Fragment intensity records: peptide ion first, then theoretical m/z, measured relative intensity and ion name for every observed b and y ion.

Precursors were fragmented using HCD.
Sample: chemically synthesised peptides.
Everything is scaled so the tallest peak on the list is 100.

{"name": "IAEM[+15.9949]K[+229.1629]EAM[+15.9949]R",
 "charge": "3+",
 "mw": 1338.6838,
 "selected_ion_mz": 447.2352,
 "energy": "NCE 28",
 "mz_values": [175.119, 185.128, 314.171, 322.154, 393.191, 409.736, 440.250, 509.776, 513.767, 522.234, 578.289, 613.807],
 "intensity_values": [4, 20, 4, 2, 8, 3, 18, 2, 24, 9, 84, 100],
 "label": ["y1", "b2", "b3", "y2", "y3", "b5++", "y5++", "b7++", "y6++", "y4", "y7++", "y8++"]}

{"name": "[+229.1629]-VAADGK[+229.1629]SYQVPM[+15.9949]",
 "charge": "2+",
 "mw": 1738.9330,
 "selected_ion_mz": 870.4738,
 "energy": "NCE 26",
 "mz_values": [166.053, 263.106, 329.239, 362.174, 400.276, 471.313, 544.329, 586.340, 625.861, 689.890, 739.424, 787.951, 1000.619, 1087.651, 1154.608, 1250.714, 1269.635, 1340.672, 1378.773, 1411.709, 1477.842],
 "intensity_values": [1, 26, 4, 2, 2, 2, 1, 14, 3, 34, 100, 3, 1, 1, 7, 1, 1, 1, 6, 2, 17],
 "label": ["y1", "y2", "b1", "y3", "b2", "b3", "b7++", "b4", "b8++", "b9++", "b10++", "b11++", "b6", "b7", "y8", "b8", "y9", "y10", "b9", "y11", "b10"]}

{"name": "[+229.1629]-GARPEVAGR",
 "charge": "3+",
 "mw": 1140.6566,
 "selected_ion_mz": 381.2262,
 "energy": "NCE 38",
 "mz_values": [175.119, 232.140, 257.669, 287.192, 303.178, 306.195, 314.674, 358.229, 370.716, 392.725, 402.246, 420.250, 428.243, 455.769, 484.280, 531.289, 628.341, 740.425, 784.442],
 "intensity_values": [53, 16, 30, 23, 59, 2, 13, 45, 57, 3, 82, 14, 6, 10, 20, 41, 100, 2, 2],
 "label": ["y1", "y2", "b3++", "b1", "y3", "b4++", "y6++", "b2", "b5++", "y7++", "y4", "b6++", "y8++", "b7++", "b8++", "y5", "y6", "b5", "y7"]}

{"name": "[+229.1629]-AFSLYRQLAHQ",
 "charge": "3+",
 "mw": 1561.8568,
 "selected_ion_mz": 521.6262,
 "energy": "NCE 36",
 "mz_values": [147.076, 284.135, 301.207, 355.172, 448.276, 484.282, 535.308, 548.311, 604.853, 631.836, 640.372, 648.392, 708.901, 811.455, 1279.736],
 "intensity_values": [41, 17, 5, 3, 3, 11, 11, 20, 45, 2, 100, 9, 21, 2, 4],
 "label": ["y1", "y2", "b1", "y3", "b2", "b6++", "b3", "b7++", "b8++", "y10++", "b9++", "b4", "b10++", "b5", "b9"]}

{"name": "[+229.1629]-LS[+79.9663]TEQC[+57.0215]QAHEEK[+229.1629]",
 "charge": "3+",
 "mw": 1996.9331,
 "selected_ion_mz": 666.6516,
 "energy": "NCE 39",
 "mz_values": [343.254, 376.276, 386.214, 421.732, 505.318, 565.777, 611.300, 634.361, 740.343, 771.420, 842.457, 970.516, 1130.546],
 "intensity_values": [21, 53, 40, 7, 59, 5, 4, 100, 12, 54, 23, 5, 10],
 "label": ["b1", "y1", "y4++", "y5++", "y2", "y7++", "b3", "y3", "b4", "y4", "y5", "y6", "y7"]}

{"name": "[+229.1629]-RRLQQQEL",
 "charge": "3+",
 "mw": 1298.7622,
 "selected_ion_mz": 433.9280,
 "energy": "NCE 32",
 "mz_values": [132.102, 261.145, 271.690, 392.261, 456.290, 520.320, 584.841],
 "intensity_values": [45, 3, 7, 23, 67, 89, 100],
 "label": ["y1", "y2", "b2++", "b4++", "b5++", "b6++", "b7++"]}

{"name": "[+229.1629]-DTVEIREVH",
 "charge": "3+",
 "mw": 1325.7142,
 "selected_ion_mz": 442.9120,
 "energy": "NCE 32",
 "mz_values": [156.077, 255.145, 327.190, 345.197, 384.188, 391.711, 441.246, 446.245, 472.274, 491.769, 536.795, 540.289, 545.313, 586.330, 653.373, 674.356, 782.416, 787.440, 881.484, 982.532],
 "intensity_values": [92, 16, 55, 18, 4, 2, 3, 48, 44, 4, 100, 10, 35, 51, 13, 70, 22, 5, 4, 4],
 "label": ["y1", "y2", "y5++", "b1", "y3", "y6++", "y7++", "b2", "b6++", "y8++", "b7++", "y4", "b3", "b8++", "y5", "b4", "y6", "b5", "y7", "y8"]}